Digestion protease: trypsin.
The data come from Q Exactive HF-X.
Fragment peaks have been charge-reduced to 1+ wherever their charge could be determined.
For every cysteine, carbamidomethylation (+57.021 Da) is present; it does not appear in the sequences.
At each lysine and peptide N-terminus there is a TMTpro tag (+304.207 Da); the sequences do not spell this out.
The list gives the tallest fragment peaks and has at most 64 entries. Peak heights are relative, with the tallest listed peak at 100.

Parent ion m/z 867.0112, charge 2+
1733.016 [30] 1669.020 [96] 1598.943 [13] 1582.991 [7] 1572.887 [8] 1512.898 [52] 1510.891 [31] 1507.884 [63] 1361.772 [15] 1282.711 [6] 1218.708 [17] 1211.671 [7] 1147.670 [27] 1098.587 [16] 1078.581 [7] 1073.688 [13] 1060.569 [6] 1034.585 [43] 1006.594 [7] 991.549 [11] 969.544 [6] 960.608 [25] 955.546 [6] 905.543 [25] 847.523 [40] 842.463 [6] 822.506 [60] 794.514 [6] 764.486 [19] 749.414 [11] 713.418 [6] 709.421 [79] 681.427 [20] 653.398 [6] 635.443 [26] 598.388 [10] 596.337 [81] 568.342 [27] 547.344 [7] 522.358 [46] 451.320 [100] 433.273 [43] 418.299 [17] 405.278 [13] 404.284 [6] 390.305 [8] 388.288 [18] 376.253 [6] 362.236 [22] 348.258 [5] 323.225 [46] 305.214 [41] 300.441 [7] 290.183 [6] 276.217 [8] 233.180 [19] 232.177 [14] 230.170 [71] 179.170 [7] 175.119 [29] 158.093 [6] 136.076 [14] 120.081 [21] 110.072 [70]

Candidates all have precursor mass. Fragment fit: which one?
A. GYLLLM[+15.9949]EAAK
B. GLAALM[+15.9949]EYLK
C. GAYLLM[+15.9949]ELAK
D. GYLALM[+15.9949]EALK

C, GAYLLM[+15.9949]ELAK.

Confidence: near certain
Assignments:
451.320	y1
596.337	b3
709.421	b4
822.506	b5
522.358	y2
433.273	b2
1034.585	b7-CH4SO
305.214	whole tag
847.523	y5-CH4SO
1733.016	precursor
568.342	a3
1147.670	b8-CH4SO
635.443	y3
905.543	b6-CH4SO
960.608	y6-CH4SO
362.236	b1
681.427	a4
764.486	y4
1218.708	b9-CH4SO
1098.587	b7
136.076	imm Y
405.278	a2
1073.688	y7-CH4SO
1006.594	y6-H2O
1211.671	b8
794.514	a5
1282.711	b9
969.544	b6